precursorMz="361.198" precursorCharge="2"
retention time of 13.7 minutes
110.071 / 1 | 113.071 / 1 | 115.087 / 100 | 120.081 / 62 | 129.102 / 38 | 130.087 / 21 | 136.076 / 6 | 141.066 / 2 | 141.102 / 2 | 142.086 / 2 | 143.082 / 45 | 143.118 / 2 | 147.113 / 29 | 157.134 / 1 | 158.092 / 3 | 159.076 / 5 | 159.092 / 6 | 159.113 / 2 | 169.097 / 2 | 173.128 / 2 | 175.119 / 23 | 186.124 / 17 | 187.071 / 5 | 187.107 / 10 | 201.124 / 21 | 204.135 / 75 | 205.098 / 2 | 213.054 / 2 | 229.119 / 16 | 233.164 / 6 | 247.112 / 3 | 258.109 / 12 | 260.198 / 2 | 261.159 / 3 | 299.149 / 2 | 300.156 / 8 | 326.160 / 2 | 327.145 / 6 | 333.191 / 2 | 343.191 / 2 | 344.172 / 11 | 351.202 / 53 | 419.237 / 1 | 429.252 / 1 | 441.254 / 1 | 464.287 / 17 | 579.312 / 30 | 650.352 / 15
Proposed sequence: AADLFGK [very high, 99%]
Formula: C33H52N8O10 | Theoretical neutral mass: 720.3806 Da | Share of listed intensity explained: 87% | Neutral mass: 720.381 Da | Order not fixed by the main ion series: none
Fragment matches: {"115.087": "a2", "120.081": "F immonium", "129.102": "y1-18", "130.087": "y1-17", "143.082": "b2", "147.113": "y1", "159.076": "AD-28 internal", "186.124": "y2-18", "187.071": "AD internal", "187.107": "y2-17", "201.124": "DL-28 internal", "204.135": "y2", "205.098": "FG internal", "229.119": "DL internal", "233.164": "LF-28 internal", "258.109": "b3", "261.159": "LF internal", "300.156": "ADL internal", "333.191": "y3-18", "351.202": "y3", "464.287": "y4", "579.312": "y5", "650.352": "y6"}

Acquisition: The sample was digested using trypsin. Acquired on Q Exactive.